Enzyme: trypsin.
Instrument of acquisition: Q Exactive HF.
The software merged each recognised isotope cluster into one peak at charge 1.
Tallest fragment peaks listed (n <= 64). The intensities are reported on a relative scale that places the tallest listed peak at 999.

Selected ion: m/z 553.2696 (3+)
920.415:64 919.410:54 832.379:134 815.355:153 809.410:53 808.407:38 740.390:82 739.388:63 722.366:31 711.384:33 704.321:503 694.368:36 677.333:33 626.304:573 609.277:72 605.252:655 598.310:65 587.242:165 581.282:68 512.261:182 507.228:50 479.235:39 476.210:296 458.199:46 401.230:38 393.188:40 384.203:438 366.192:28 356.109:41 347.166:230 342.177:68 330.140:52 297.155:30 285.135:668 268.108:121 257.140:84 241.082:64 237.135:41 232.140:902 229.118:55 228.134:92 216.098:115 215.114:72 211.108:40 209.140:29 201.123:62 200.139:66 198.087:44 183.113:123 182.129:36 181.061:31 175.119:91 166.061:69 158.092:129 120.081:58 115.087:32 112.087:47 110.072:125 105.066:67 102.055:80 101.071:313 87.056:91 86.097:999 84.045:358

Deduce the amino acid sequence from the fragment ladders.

The precursor sits at m/z 553.2696 with charge 3+, so the neutral mass is 1656.787 Da.

y ions read from the C-terminal end; the starting point is water plus a proton (19.018):
y1 175.119: +156.101 = R
y2 232.140: +57.021 = G
y3 347.166: +115.026 = D
y4 476.210: +129.044 = a mass that would fit E
y5 605.252: +129.042 = E
y6 704.321: +99.069 = V
y7 832.379: +128.058 = Q
y8 919.410: +87.031 = S
Whole peptide (MH+) minus the last y ion: 738.38 = residues not identified by this step

b ladder, starting at 1.007 for a proton, read from the N-terminus:
b2 285.135: +284.128 = maybe F + H; order not shown
b3 384.203: +99.068 = V
b4 512.261: +128.058 = Q
b5 626.304: +114.043 = N
b6 739.388: +113.084 = L/I

Sequence with mass gaps: <gap 284.128>VQNLSQVE<gap 129.044>DGR. Mass does not tell L from I, so L stands for either.

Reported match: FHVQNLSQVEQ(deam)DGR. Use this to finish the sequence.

Gap 284.128 -> FH (284.127)
Gap 129.044 -> Q(deam) (129.043)
The whole peptide comes to 1656.786 Da, against 1656.787 measured.

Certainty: confident
Fragment ions: immonium E-H2O (84.045) | immonium L/I (86.097) | immonium N (87.056) | immonium Q (101.071) | immonium E (102.055) | immonium H (110.072) | immonium R-NH3 (112.087) | immonium F (120.081) | y1-NH3+ (158.092) | y1+ (175.119) | internal LS-H2O (183.113) | internal SQ-H2O (198.087) | internal VQ-CO (200.139) | internal LS (201.123) | internal HV-CO (209.140) | internal VE-H2O (211.108) | y2-NH3+ (215.114) | internal SQ (216.098) | internal VQ (228.134) | internal VE (229.118) | y2+ (232.140) | internal HV (237.135) | a2+ (257.140) | b2+ (285.135) | y3-NH3+ (330.140) | internal VQN (342.177) | y3+ (347.166) | b3-H2O+ (366.192) | b3+ (384.203) | y4-H2O+ (458.199) | y4+ (476.210) | internal HVQN (479.235) | b4+ (512.261) | y5-H2O+ (587.242) | a5+ (598.310) | y5+ (605.252) | b5-NH3+ (609.277) | b5+ (626.304) | y6+ (704.321) | b6-NH3+ (722.366) | b6+ (739.388) | b7-H2O+ (808.407) | y7-NH3+ (815.355) | y7+ (832.379) | y8+ (919.410)